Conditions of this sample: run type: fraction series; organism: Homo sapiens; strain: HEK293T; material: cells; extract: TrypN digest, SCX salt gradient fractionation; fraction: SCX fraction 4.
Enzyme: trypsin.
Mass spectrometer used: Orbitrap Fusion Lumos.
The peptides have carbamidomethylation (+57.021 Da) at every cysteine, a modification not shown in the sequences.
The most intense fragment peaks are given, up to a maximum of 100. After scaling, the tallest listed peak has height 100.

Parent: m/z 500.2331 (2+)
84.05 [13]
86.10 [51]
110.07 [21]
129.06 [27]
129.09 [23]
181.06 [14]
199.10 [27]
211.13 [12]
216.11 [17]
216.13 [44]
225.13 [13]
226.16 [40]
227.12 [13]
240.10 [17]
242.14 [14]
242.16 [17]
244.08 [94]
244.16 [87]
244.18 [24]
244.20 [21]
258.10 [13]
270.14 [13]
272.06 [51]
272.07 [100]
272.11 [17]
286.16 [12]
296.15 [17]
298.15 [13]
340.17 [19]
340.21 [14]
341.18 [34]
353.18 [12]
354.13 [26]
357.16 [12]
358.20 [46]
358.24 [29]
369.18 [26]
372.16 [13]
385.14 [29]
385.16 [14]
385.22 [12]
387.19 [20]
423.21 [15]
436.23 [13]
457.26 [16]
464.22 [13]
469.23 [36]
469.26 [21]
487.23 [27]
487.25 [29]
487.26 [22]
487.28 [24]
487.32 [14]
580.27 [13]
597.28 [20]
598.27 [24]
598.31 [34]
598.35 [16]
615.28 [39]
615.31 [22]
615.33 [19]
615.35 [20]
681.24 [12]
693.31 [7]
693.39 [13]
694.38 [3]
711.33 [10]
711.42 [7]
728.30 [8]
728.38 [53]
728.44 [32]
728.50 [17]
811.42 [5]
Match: [Gln->pyro-Glu]-QCLQENPK, 0.99
Modified residues: cyclisation to pyroglutamate on the N-terminus
Calculated mass: 998.4491 Da
Intensity explained: 38%
Cleavages seen: 5 of 7
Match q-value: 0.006
Labelled peaks: 272.07 b2, 244.08 a2, 244.16 y2, 728.38 y6, 86.10 imm(L/I), 358.20 y3, 226.16 y2-H2O, 469.23 y4-H2O, 341.18 y3-NH3, 487.25 y4, 598.27 y5-NH3, 615.31 y5, 597.28 y5-H2O, 385.16 b3, 357.16 a3